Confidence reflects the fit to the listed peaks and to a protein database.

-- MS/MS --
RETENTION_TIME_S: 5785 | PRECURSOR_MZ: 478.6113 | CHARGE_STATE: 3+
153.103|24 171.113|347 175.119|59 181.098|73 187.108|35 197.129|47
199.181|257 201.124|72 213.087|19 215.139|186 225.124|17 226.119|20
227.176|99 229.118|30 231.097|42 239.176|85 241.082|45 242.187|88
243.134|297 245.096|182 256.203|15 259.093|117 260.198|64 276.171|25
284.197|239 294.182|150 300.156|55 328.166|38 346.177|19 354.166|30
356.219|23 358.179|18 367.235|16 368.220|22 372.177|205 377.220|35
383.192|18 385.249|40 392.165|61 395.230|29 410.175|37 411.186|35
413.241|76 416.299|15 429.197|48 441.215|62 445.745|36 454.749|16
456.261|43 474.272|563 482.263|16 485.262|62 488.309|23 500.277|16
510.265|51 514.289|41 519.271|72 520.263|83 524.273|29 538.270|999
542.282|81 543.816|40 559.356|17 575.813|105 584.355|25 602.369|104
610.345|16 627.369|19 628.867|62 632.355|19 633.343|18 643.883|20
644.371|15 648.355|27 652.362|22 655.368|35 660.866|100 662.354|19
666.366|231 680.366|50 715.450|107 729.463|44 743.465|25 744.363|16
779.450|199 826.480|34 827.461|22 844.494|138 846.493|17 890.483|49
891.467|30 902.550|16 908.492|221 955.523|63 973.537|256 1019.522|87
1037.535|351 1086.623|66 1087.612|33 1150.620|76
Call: not identified
Observed mass: 1432.812 Da

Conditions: Digestion protease: trypsin. Source instrument: Q Exactive.